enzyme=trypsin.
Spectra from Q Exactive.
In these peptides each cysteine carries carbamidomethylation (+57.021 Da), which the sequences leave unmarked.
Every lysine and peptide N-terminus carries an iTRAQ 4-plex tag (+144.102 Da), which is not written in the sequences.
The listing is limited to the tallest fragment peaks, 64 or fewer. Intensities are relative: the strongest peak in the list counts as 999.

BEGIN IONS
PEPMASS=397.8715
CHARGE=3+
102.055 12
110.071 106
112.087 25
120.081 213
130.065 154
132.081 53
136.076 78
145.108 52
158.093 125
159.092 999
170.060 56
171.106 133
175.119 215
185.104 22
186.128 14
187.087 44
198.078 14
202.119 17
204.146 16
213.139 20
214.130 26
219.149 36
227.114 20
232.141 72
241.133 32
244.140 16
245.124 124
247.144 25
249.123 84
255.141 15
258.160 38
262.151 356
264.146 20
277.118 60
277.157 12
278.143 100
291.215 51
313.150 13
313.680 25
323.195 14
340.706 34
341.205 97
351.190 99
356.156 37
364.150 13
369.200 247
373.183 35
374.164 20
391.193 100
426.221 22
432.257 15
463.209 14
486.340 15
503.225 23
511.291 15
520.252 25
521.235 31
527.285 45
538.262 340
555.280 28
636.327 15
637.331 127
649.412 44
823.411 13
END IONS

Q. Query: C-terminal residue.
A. It is arginine (R).

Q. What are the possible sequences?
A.
1. SHWVFESR, 99%

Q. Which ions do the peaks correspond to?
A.
175.119: y1
262.151: y2
391.193: y3
538.262: y4
637.331: y5
823.411: y6
232.141: b1
369.200: b2
185.104: b2^2
555.280: b3
278.143: b3^2
158.093: y1-NH3
244.140: y2-H2O
245.124: y2-NH3
373.183: y3-H2O
374.164: y3-NH3
520.252: y4-H2O
521.235: y4-NH3
351.190: b2-H2O
204.146: a1
341.205: a2
527.285: a3
219.149: internal VF-CO
247.144: internal VF
249.123: internal FE-CO
277.118: internal FE
364.150: internal FES
102.055: E immonium
110.071: H immonium
112.087: R-NH3 immonium
120.081: F immonium
159.092: W immonium
145.108: cleaved tag

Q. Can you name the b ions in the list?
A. b1, b2 and b3.

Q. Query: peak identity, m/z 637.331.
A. m/z 637.331 represents y5, namely the last 5 residues (VFESR), charge 1+.

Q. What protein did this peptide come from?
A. Golgi apparatus membrane protein TVP23 homolog B (Tvp23b, Q9D8T4), residues 102 to 109.

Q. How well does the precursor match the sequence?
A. Taking 397.8724 as the calculated m/z, the error equals -2.3 ppm.